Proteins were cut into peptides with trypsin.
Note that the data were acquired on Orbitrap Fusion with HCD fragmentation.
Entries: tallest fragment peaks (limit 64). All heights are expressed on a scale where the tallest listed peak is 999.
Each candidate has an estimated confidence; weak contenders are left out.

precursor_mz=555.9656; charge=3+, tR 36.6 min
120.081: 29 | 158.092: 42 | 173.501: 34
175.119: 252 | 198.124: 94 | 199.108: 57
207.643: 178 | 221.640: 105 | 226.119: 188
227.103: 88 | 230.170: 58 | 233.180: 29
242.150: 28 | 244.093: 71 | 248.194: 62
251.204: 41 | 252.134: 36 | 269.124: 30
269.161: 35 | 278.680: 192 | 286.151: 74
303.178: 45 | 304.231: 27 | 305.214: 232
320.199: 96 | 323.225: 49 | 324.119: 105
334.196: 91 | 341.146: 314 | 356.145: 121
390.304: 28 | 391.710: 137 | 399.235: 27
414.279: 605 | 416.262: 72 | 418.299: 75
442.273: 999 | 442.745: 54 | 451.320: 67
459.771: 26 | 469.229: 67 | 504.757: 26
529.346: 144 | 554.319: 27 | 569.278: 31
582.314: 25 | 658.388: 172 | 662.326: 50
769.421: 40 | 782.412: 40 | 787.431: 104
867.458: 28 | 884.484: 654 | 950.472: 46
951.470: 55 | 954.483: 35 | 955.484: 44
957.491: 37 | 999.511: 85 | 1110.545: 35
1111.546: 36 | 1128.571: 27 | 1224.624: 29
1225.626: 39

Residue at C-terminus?
Arginine, symbol R.

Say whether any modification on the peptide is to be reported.
Yes. To report: a TMTpro tag on the N-terminus.

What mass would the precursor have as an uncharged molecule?
Mass (neutral) 1664.875 Da, computed as (m/z − 1.00728) × 3.

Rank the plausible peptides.
#1 (tmtpro)-HPQDPEELLQR, 99%

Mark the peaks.
158.092  y1-NH3
175.119  y1
198.124  internal-PQ-CO
199.108  internal-PE-CO
221.640  b1++
226.119  internal-PQ
227.103  internal-PE
242.150  internal-LQ
244.093  internal-QD
286.151  y2-NH3
303.178  y2
305.214  whole tag
334.196  b3++
341.146  internal-PQD
356.145  internal-PEE
391.710  b4++
399.235  y3-NH3
414.279  a1
416.262  y3
442.273  b1
442.745  y7++
469.229  internal-PEEL
504.757  b6++
529.346  y4
569.278  b7++
582.314  internal-PEELL
658.388  y5
769.421  y6-H2O
782.412  b4
787.431  y6
867.458  y7-NH3
884.484  y7
999.511  y8
1110.545  y9-NH3
1111.546  y9-NH3 M+1
1224.624  y10
1225.626  y10 M+1

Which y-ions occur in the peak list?
y1, y2, y3, y4, y5, y6, y7, y8 and y10.

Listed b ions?
b1, b3, b4, b6 and b7.

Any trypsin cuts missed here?
Missed cleavages: none.